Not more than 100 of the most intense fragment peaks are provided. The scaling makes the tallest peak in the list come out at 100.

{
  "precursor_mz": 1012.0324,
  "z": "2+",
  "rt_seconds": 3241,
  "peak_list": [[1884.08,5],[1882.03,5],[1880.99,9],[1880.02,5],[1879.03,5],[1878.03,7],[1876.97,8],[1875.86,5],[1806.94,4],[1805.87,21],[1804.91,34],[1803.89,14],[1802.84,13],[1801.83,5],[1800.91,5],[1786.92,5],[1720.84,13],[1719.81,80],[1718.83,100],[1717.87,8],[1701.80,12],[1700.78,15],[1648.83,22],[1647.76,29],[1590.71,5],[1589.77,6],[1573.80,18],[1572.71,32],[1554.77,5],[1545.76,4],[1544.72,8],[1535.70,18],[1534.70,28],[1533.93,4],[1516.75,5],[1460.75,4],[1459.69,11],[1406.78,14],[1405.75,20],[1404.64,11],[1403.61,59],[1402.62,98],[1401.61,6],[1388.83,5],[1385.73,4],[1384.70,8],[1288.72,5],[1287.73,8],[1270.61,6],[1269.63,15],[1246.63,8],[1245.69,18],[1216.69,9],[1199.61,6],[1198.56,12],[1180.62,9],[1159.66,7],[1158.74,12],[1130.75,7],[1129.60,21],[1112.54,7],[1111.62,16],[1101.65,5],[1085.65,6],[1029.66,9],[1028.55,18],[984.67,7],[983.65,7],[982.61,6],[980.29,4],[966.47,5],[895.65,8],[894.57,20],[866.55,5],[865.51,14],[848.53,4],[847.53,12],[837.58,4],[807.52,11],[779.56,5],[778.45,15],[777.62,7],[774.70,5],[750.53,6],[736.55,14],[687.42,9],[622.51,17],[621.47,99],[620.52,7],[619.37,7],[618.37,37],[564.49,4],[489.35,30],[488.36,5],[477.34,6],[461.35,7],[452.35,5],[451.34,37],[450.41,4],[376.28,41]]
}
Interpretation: (+304.21)-AIEC(+57.02)SYTSADGLK(+304.21) 99%
Modifications: an iTRAQ 8-plex tag on the N-terminus, carbamidomethylation on C4 and an iTRAQ 8-plex tag on K13 | Chemical formula: C73[13C]14H143N21[15N]2O29S | Calculated mass: 2022.0553 Da | Intensity explained: 65% | Cleavages seen: 12 of 12 | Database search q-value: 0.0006 | From protein: 7-dehydrocholesterol reductase (Dhcr7, Q9Z2Z8) | Location: 373-385
Explained peaks:
y_1 451.34
y_2 564.49
y_3 621.47
y_4 736.55
y_5 807.52
y_6 894.57
y_8 1158.74
y_9 1245.69
y_10 1405.75
y_11 1534.70
y_12 1647.76
b_1 376.28
b_2 489.35
b_3 618.37
b_4 778.45
b_5 865.51
b_6 1028.55
b_7 1129.60
b_8 1216.69
b_9 1287.73
b_10 1402.62
b_11 1459.69
b_12 1572.71
y_11-H2O 1516.75
b_5-H2O 847.53
b_7-H2O 1111.62
b_8-H2O 1198.56
b_9-H2O 1269.63
b_10-H2O 1384.70
b_12-H2O 1554.77
a_2 461.35
a_4 750.53
a_5 837.58
a_7 1101.65
y_1+i 452.35
b_3+i 619.37
y_3+i 622.51
b_4+i 779.56
b_5-H2O+i 848.53
b_5+i 866.55
y_6+i 895.65
b_6+i 1029.66
b_7-H2O+i 1112.54
b_7+i 1130.75
y_8+i 1159.66
y_9+i 1246.63
b_9-H2O+i 1270.61
b_9+i 1288.72
b_10-H2O+i 1385.73
b_10+i 1403.61
y_10+i 1406.78
b_11+i 1460.75
y_11+i 1535.70
b_12+i 1573.80
y_12+i 1648.83

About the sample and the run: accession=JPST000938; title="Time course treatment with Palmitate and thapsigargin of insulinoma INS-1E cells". Organism of origin: Rattus rattus. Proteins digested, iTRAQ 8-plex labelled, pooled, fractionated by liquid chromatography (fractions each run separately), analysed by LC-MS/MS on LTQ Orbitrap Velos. Proteins were cut into peptides with trypsin. For these measurements the instrument was LTQ Orbitrap Velos and fragmentation was done by CID. Fragment masses are of low resolution, good to about 0.5 m/z.